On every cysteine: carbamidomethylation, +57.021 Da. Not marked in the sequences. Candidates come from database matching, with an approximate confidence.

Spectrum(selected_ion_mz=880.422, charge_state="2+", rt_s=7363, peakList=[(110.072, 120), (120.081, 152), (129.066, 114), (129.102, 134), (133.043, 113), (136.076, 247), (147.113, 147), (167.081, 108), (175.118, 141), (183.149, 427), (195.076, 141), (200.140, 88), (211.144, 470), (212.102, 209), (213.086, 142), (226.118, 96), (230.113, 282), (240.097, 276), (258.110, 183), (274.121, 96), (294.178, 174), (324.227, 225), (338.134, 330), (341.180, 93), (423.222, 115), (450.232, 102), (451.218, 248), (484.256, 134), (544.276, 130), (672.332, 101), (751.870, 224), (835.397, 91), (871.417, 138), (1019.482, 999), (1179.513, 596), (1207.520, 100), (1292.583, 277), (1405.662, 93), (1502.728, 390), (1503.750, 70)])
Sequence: QEPLLCPSYQSYFK
Confidence in the match: 0.99
Peptide ends: one end was not made by the enzyme
Assignments:
  120.081 Imm-F
  129.102 y(1)-H2O
  133.043 Imm-C(cam)
  136.076 Imm-Y
  147.113 y(1)
  183.149 internal PL-CO
  211.144 internal PL
  230.113 a(2)
  240.097 b(2)-H2O
  258.110 b(2)
  274.121 internal LC
  294.178 y(2)
  324.227 internal PLL
  338.134 b(3)-NH3
  450.232 b(4)-H2O
  451.218 b(4)-NH3
  484.256 internal PLLC
  544.276 y(4)
  672.332 y(5)
  751.870 y(12)++
  835.397 y(6)
  871.417 prec-H2O++
  1019.482 y(8)
  1179.513 y(9)
  1292.583 y(10)
  1502.728 y(12)

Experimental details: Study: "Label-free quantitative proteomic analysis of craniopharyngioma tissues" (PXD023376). The sample comes from Homo sapiens. Experimental condition: material: tumor tissue; clinical group: adamantinomatous craniopharyngioma. Digestion protease: trypsin. Instrument: Q Exactive Plus, HCD.